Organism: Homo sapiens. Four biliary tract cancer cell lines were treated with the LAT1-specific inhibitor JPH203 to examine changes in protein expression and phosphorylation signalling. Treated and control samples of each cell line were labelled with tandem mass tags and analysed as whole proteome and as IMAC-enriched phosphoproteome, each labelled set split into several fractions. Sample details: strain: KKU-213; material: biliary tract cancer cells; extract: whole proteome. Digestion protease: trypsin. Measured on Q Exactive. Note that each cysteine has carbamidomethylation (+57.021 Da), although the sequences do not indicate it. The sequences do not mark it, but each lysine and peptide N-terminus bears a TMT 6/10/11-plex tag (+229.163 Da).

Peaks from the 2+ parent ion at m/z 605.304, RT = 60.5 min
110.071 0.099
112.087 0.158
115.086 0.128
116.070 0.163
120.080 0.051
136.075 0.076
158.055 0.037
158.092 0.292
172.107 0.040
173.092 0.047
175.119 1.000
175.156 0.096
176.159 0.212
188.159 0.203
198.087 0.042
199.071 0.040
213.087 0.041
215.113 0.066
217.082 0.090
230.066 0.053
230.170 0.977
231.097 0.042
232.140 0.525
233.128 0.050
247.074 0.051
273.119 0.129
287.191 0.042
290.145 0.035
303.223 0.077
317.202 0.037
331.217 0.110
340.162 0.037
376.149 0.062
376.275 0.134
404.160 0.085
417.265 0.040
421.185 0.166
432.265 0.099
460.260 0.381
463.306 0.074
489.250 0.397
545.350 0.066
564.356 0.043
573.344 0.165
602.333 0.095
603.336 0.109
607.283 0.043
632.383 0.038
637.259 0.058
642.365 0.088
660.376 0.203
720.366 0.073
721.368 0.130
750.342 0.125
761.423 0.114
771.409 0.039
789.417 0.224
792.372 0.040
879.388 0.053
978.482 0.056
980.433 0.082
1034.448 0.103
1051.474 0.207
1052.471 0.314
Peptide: TEISEMN(deam)R
Chance of being right: 0.99
Could also be: n/a
Modifications: deamidation on N7 | Molecular formula: C46[13C]4H85N12[15N]O19S | Theoretical neutral mass: 1208.5910 Da | Explained intensity: 52% | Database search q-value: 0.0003 | Species: Homo sapiens | Residues the ladder does not order: none
Matched peaks: 175.119 is y_1, 290.145 is y_2, 421.185 is y_3, 637.259 is y_5, 750.342 is y_6, 879.388 is y_7, 331.217 is b_1, 460.260 is b_2, 573.344 is b_3, 660.376 is b_4, 789.417 is b_5, 158.092 is y_1-NH3, 273.119 is y_2-NH3, 404.160 is y_3-NH3, 642.365 is b_4-H2O, 771.409 is b_5-H2O, 303.223 is a_1, 432.265 is a_2, 545.350 is a_3, 632.383 is a_4, 761.423 is a_5, 112.087 is imm R-NH3, 230.170 is whole tag